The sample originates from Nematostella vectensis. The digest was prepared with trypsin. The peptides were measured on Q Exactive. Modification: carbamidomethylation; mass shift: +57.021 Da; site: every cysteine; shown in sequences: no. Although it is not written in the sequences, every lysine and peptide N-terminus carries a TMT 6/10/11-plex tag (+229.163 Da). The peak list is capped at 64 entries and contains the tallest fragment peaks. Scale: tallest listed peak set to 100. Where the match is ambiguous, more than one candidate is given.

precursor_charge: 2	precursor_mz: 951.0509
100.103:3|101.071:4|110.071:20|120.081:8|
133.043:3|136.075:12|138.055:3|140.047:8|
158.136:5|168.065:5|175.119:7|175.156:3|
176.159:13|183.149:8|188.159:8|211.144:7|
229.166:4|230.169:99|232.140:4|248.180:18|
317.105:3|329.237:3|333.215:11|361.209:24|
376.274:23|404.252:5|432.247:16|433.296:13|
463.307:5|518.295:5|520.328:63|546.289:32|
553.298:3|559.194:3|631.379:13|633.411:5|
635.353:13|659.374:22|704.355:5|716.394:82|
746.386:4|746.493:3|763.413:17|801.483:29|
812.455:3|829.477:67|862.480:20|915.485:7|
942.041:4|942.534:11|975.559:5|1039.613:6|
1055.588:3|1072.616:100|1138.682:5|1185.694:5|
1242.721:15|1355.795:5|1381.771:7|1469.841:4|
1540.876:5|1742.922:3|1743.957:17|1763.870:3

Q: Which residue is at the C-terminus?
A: K = lysine.

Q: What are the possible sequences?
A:
  MANLGIPIVQDSGK [very high]

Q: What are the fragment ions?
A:
y1: 376.274
y2: 433.296
y3: 520.328
y4: 635.353
y5: 763.413
y6: 862.480
y7: 975.559
y8: 1072.616
y9: 1185.694
y10: 1242.721
y11: 1355.795
y12: 1469.841
y13: 1540.876
b1: 361.209
b2: 432.247
b3: 546.289
b4: 659.374
b5: 716.394
b6: 829.477
b8: 1039.613
b9: 1138.682
b11: 1381.771
y5-NH3: 746.386
y8-NH3: 1055.588
b6-NH3: 812.455
a1: 333.215
a2: 404.252
a3: 518.295
a4: 631.379
a6: 801.483
p-H2O++: 942.041
p-NH3++: 942.534
internal IP-CO: 183.149
internal IP: 211.144
internal PIVQD: 553.298
immonium Q: 101.071
whole tag: 230.169

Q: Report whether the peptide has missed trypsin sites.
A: None were missed.